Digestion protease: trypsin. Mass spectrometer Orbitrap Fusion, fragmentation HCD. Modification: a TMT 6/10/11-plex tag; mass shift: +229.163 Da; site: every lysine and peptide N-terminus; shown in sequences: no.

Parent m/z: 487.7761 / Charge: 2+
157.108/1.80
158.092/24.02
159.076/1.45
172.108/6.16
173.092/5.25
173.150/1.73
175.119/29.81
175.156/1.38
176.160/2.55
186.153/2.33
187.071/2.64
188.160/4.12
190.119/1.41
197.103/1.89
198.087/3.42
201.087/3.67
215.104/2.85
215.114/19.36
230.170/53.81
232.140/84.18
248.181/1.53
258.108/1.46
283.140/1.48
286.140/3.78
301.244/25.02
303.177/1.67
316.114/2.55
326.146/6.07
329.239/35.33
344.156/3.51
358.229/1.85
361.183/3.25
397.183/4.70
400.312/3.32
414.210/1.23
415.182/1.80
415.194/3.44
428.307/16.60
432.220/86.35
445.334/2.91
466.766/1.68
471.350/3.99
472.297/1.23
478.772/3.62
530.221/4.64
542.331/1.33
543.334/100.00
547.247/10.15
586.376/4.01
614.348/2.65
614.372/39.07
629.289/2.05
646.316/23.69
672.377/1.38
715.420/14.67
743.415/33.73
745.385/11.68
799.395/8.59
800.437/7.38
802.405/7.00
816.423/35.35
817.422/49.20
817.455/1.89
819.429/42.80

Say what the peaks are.
175.119 y1 +R; 232.140 y2 +G; 361.183 y3 +E; 432.220 y4 +A; 547.247 y5 +D; 646.316 y6 +V; 329.239 b1 +V; 428.307 b2 +V; 543.334 b3 +D; 614.372 b4 +A; 743.415 b5 +E; 800.437 b6 +G; 157.108 y1-H2O; 158.092 y1-NH3; 215.114 y2-NH3; 344.156 y3-NH3; 414.210 y4-H2O; 415.194 y4-NH3; 530.221 y5-NH3; 629.289 y6-NH3; 301.244 a1; 400.312 a2; 586.376 a4; 715.420 a5; 478.772 parent-H2O^2; 159.076 internal DA-CO; 173.092 internal AE-CO; 187.071 internal DA; 201.087 internal AE; 215.104 internal VD; 258.108 internal AEG; 286.140 internal VDA; 316.114 internal DAE; 415.182 internal VDAE; 230.170 whole tag

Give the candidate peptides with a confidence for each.
VVDAEGR (firm, 99%)

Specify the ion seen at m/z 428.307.
m/z 428.307 is b2: the first 2 residues (VV), charge 1+.

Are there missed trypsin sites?
None were missed.

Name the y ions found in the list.
y1, y2, y3, y4, y5 and y6.

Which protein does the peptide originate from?
Medium-chain acyl-CoA ligase ACSF2, mitochondrial (Acsf2, Q9VMR6), residues 414 to 420.